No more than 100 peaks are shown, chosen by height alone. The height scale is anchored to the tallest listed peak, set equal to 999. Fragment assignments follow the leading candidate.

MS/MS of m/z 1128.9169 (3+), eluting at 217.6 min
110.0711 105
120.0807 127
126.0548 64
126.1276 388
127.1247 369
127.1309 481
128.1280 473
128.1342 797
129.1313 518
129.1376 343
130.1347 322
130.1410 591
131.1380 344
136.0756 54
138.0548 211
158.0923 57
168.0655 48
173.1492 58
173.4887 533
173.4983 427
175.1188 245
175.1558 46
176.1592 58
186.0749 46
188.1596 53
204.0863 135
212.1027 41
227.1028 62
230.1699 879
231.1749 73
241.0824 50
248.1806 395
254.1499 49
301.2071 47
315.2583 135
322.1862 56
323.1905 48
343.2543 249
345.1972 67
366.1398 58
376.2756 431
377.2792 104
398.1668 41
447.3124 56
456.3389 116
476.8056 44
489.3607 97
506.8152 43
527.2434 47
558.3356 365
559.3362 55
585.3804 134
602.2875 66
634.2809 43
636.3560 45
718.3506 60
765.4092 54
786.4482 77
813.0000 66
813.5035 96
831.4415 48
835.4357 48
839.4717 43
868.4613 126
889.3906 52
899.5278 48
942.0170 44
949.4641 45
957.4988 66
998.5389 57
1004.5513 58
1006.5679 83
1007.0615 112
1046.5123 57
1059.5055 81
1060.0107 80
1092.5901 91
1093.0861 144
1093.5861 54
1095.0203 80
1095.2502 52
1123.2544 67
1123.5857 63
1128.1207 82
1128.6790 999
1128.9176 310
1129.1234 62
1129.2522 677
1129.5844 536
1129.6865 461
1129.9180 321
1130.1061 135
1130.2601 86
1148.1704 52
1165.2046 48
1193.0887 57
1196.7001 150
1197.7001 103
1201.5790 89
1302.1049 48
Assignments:
230.1699  tag ion
128.1342  reporter ion
1129.2522  p+++ M+1
130.1410  reporter ion
1129.5844  p+++ M+2
129.1313  reporter ion
127.1309  reporter ion
128.1280  reporter ion
126.1276  reporter ion
127.1247  reporter ion
558.3356  y(6)
131.1380  reporter ion
129.1376  reporter ion
130.1347  reporter ion
1129.9180  p+++ M+3
1128.9176  p+++
343.2543  b(1)
175.1188  y(1)
1196.7001  y(12)
1093.0861  y(19)++ M+1
315.2583  a(1)
585.3804  b(3)
456.3389  b(2)
1007.0615  y(17)++ M+1
1197.7001  y(12) M+1
813.5035  y(14)++ M+1
1092.5901  y(19)++
1201.5790  b(8)
1006.5679  y(17)++
1059.5055  b(14)++
1095.0203  b(15)++
1060.0107  b(14)++ M+1
786.4482  y(8)
231.1749  tag ion M+1
813.0000  y(14)++
158.0923  y(1)-NH3
1193.0887  b(17)++
559.3362  y(6) M+1
1093.5861  y(19)++ M+2
899.5278  y(9)
Interpretation: (tmt)-LLEQEDEDGDEEEK(tmt)APVTLLDAAGLAR
Estimated confidence: high, 99%
Chemical formula: C139[13C]8H240N34[15N]2O54
Precursor error: -1.8 ppm
Backbone bonds with an ion: 13 of 26
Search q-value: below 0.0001

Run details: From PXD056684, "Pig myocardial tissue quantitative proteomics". The sample material stems from Sus scrofa domesticus. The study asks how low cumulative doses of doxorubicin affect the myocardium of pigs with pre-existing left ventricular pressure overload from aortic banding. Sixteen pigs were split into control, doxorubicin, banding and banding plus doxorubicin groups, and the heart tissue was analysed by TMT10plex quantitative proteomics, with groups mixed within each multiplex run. Recorded for this sample: strain: Large White; material: myocardial tissue. Digestion enzyme: trypsin. For these measurements the instrument was Orbitrap Fusion and fragmentation was done by HCD.